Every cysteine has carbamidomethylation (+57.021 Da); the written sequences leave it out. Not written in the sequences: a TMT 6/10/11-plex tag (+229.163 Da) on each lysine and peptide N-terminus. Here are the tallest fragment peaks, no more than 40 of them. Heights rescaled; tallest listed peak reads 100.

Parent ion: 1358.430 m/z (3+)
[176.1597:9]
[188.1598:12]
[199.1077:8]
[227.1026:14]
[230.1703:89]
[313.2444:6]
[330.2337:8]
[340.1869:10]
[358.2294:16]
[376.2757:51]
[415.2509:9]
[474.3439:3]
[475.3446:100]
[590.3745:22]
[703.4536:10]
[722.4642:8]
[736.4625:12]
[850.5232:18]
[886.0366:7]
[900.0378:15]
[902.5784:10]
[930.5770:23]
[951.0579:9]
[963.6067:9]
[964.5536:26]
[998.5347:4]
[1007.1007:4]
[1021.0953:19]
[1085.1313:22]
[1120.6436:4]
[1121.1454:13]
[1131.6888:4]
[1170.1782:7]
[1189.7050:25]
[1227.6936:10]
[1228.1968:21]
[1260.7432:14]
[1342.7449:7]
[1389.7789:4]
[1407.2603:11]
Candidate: QGASKPSKPTEEIQAVDTQEAPEIFLDVK via the M+1 peak (confidence 85%) or QGASKPSKPTEEIQAVDTQ(deam)EAPEIFLDVK (confidence 5%)
Mods: only the fixed ones
Molecular formula: C170[13C]16H303N39[15N]4O57
Calculated monoisotopic mass: 4071.2551 Da
Share of listed intensity explained: 88%
Backbone bonds with an ion: 20 of 28
From protein: Titin (Ttn, A2ASS6)
Protein's organism: Mus musculus
Precursor neutral mass: 4072.268 Da (M+1 peak)
Residues the ladder does not order: A3-K5, P6-K8, P9-E11, T18-Q19, P22-E23
Assignments (best match):
[176.1597:9] = unassigned
[188.1598:12] = unassigned
[199.1077:8] = int(PT)
[227.1026:14] = int(PE)
[230.1703:89] = cleaved tag
[313.2444:6] = unassigned
[330.2337:8] = a1
[340.1869:10] = int(PEI)
[358.2294:16] = b1
[376.2757:51] = y1
[415.2509:9] = b2
[474.3439:3] = unassigned
[475.3446:100] = y2
[590.3745:22] = y3
[703.4536:10] = y4
[722.4642:8] = unassigned
[736.4625:12] = b8^2+
[850.5232:18] = y5
[886.0366:7] = unassigned
[900.0378:15] = b11^2+
[902.5784:10] = a5
[930.5770:23] = b5
[951.0579:9] = unassigned
[963.6067:9] = y6
[964.5536:26] = b12^2+
[998.5347:4] = unassigned
[1007.1007:4] = unassigned
[1021.0953:19] = b13^2+
[1085.1313:22] = b14^2+
[1120.6436:4] = b15^2+
[1121.1454:13] = b15^2+ 13C
[1131.6888:4] = unassigned
[1170.1782:7] = b16^2+
[1189.7050:25] = y8
[1227.6936:10] = b17^2+
[1228.1968:21] = b17^2+ 13C
[1260.7432:14] = y9
[1342.7449:7] = unassigned
[1389.7789:4] = y10
[1407.2603:11] = unassigned

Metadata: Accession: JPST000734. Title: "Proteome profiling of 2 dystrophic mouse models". The sample was taken from Mus musculus. The sample: strain: C57BL/6 background; material: tibialis anterior muscle; health: mixed: healthy and Duchenne muscular dystrophy models; time: 80 weeks of age; multiplexed genotypes: wild type, mdx, mdx52 (3 mice each); fraction: IEF fraction 47. Cleaved with trypsin. Instrument = Q Exactive; fragmentation = HCD.